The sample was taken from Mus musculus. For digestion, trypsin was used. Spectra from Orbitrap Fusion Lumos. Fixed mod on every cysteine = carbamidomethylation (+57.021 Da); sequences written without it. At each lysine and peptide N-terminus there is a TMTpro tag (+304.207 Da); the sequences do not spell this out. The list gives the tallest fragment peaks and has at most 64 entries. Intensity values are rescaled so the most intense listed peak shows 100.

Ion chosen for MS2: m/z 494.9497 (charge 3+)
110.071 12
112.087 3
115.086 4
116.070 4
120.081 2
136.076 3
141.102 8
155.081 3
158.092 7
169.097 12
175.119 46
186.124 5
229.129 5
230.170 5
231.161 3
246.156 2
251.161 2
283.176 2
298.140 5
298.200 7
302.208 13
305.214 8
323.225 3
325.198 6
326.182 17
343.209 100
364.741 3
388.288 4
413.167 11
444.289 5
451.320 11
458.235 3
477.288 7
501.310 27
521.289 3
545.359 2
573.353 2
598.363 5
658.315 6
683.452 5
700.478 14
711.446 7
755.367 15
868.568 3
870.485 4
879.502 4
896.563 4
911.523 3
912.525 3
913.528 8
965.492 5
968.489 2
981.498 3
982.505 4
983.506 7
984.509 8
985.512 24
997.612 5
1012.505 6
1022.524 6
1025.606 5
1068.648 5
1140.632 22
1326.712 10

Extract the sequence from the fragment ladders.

The precursor m/z of 494.9497 at charge 3+ translates to a neutral mass of 1481.827 Da.

The y-ion series, read from the C-terminus, with a start of 19.018 (water plus a proton):
y1 175.119: +156.101 = R
y2 246.156: +71.037 = A
y3 343.209: +97.053 = P
y4 458.235: +115.026 = D
y6 658.315: +200.080 = possibly A + E (order not shown)
y7 755.367: +97.052 = P
y 1022.524: +267.157 = a gap, left open
From the last y ion up to MH+: 460.31 = R with the terminal +304.21

Stepping through the b ions from the N-terminus, beginning from a proton (1.007):
b 896.563: +895.556 = a gap, left open
b 1025.606: +129.043 = E
b 1140.632: +115.026 = D
End of the b ladder to MH+ - H2O: 324.19 = a gap, left open

Given the precursor mass, the b ion at 896.563 and the y ion at 658.315 break bonds that are 71.04 apart: A

So far the sequence reads R<gap 267.157>PAEDPAR, with masses in place of the unread parts.

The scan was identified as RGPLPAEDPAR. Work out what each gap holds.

GPL weighs 267.158, for the gap of 267.157.
Total: 1481.828 Da calculated, 1481.827 Da from the precursor.

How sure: 99%
Annotation:
343.21,y3
175.12,y1
501.31,b2-17
1140.63,b8
326.18,y3-17
755.37,y7
169.10,internal PA
413.17,internal PAED
305.21,intact tag
141.10,internal PA-28
158.09,y1-17
711.45,b4-17
1022.52,y10
658.32,y6
325.20,y3-18
598.36,b3-17
1025.61,b7
229.13,y2-17
298.14,internal PAE
997.61,a7
896.56,b6
112.09,Imm-R-17
364.74,b4^2+
868.57,a6
231.16,b1^2+
155.08,internal GP
458.24,y4
251.16,b2-17^2+
246.16,y2